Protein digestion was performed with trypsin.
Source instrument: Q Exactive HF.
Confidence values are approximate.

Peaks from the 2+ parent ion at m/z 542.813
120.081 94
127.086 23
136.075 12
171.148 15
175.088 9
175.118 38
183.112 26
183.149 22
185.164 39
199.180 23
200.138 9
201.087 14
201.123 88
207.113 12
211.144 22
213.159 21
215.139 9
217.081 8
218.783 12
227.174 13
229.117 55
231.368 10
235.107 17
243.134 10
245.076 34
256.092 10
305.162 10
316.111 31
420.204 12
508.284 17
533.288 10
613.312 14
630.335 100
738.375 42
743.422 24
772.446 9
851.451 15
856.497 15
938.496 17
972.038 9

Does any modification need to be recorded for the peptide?
None to report.

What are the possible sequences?
- EVILPLMNR (confidence 0.99)

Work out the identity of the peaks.
* 175.118 = y1
* 201.123 = a2
* 229.117 = b2
* 420.204 = y3
* 533.288 = y4
* 613.312 = y5-NH3
* 630.335 = y5
* 743.422 = y6
* 856.497 = y7

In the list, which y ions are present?
y1, y3, y4, y5, y6 and y7.

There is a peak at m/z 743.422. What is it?
That's y6 at m/z 743.422, in other words the last 6 residues (LPLMNR), charge 1+.

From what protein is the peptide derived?
Valine--tRNA ligase (valS, B4F2M9, Proteus mirabilis), residues 260 to 268.